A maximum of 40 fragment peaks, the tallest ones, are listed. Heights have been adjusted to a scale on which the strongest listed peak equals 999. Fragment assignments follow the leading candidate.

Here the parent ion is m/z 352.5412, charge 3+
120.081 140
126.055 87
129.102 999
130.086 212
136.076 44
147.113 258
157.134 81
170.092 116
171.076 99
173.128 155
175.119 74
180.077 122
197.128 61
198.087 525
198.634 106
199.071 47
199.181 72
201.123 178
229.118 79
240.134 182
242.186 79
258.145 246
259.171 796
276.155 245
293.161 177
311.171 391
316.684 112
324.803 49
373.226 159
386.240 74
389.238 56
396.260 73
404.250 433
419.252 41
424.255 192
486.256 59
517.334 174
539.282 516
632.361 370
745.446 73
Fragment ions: 147.11: y1 +K, 276.16: y2 +E, 404.25: y3 +K, 517.33: y4 +L, 259.17: y4²⁺, 632.36: y5 +D, 316.68: y5²⁺, 745.45: y6 +I, 373.23: y6²⁺, 198.09: b2 +QS[Dehydrated], 311.17: b3 +I, 424.26: b4 +I, 539.28: b5 +D, 129.10: y1-H2O, 130.09: y1-NH3, 258.15: y2-H2O, 386.24: y3-H2O, 180.08: b2-H2O, 293.16: b3-H2O, 170.09: a2, 396.26: a4, 201.12: int. ID-CO, 229.12: int. ID, 242.19: int. LK, 486.26: int. DLKE
Leading candidate: QS[Dehydrated]IIDLKEK, probability 85%
Modifications: dehydration on S2
Cleavages seen: 7 of 8
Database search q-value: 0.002
Protein's organism: Homo sapiens
Residues the ladder does not order: Q1-S2

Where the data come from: Sample species: Homo sapiens. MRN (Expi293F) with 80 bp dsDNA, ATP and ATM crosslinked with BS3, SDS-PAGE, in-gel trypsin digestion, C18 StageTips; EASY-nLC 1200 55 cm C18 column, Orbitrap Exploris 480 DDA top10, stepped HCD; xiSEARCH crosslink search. Sample conditions: material: purified recombinant MRN complex with ATM and DNA; strain: Expi293F (expression host); treatment: BS3 crosslinking with 80 bp dsDNA, ATP and ATM; extract: in-gel trypsin digest. The enzyme used for digestion was trypsin. Data acquired on Orbitrap Exploris 480. The peak lists were processed by MaxQuant, which moves fragments of known charge to their 1+ m/z.